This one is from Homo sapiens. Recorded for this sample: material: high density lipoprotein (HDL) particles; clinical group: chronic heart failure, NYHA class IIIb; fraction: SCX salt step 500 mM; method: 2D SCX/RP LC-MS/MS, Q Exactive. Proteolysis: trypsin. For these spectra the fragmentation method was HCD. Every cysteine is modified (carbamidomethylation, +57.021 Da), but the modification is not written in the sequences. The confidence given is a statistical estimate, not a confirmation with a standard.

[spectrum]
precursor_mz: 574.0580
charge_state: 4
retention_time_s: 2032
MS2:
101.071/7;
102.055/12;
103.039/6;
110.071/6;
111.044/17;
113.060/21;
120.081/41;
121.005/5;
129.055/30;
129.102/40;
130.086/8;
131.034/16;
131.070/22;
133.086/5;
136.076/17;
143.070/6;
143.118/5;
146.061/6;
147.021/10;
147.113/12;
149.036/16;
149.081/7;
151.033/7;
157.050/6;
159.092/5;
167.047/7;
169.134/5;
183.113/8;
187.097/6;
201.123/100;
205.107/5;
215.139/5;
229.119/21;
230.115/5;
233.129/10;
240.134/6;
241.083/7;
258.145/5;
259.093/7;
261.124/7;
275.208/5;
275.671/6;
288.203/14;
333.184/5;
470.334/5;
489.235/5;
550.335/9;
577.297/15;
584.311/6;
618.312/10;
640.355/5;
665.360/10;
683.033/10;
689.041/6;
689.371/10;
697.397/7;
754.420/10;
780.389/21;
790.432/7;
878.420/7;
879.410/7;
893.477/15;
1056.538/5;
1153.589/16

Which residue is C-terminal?
K, that is, lysine.

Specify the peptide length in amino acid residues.
19 residues long.

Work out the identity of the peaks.
147.113  y1 +K
275.208  y2 +K
550.335  y4 +FQ
275.671  y4²⁺
665.360  y5 +D
333.184  y5²⁺
780.389  y6 +D
893.477  y7 +L
1056.538  y8 +Y
1153.589  y9 +P
577.297  y9²⁺
790.432  y13²⁺
689.041  y17³⁺
229.119  b2 +DL
129.102  y1-H2O
130.086  y1-NH3
201.123  a2
233.129  int(PY-CO)
241.083  int(EE-H2O)
259.093  int(EE)
261.124  int(PY)
489.235  int(PYLD)
101.071  Imm-Q
102.055  Imm-E
120.081  Imm-F
136.076  Imm-Y
689.371  y17³⁺ M+1

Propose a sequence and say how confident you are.
DLEEVKAKVQPYLDDFQKK
Confidence in the match: confident, 99%